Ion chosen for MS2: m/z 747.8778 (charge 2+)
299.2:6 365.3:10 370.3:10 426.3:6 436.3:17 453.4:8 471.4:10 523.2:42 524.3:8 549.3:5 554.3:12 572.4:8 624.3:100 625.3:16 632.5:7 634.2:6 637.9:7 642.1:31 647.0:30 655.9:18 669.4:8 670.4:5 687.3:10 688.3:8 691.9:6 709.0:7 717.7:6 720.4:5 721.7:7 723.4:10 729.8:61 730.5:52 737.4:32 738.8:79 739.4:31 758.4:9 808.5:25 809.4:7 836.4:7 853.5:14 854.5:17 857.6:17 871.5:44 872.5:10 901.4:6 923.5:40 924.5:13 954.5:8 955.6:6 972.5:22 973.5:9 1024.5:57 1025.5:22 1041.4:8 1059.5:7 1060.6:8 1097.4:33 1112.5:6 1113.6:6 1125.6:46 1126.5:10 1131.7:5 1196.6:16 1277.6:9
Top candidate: ALNATTDAITSAM(+15.99)AK
Chance of being right: 0.99
Precursor error: +1.0 ppm
Bond coverage: 12 of 14
Neutral mass: 1493.741 Da
Assignments: 299.2 is b3; 365.3 is y3; 370.3 is b4; 436.3 is y4; 453.4 is y9-H2O++ or b5-H2O; 471.4 is b5; 523.2 is y5; 524.3 is y5 isotope; 554.3 is b6-H2O; 572.4 is b6; 624.3 is y6; 625.3 is y6 isotope; 655.9 is y13++; 669.4 is b7-H2O; 687.3 is b7; 720.4 is y7-NH3; 737.4 is y7; 738.8 is precursor-H2O++; 758.4 is b8; 808.5 is y8; 809.4 is y8 isotope; 853.5 is b9-H2O; 854.5 is b9-NH3; 871.5 is b9; 872.5 is b9 isotope; 923.5 is y9; 924.5 is y9 isotope; 954.5 is b10-H2O; 972.5 is b10; 973.5 is b10 isotope; 1024.5 is y10; 1025.5 is y10 isotope; 1059.5 is b11; 1112.5 is b12-H2O; 1113.6 is b12-NH3; 1125.6 is y11; 1126.5 is y11 isotope; 1196.6 is y12; 1277.6 is b13

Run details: Species in the dataset: Bathymodiolus thermophilus and Bathymodiolus azoricus. Peptides were produced with trypsin as the protease. Low-resolution MS/MS; allow 0.5 m/z on fragment masses.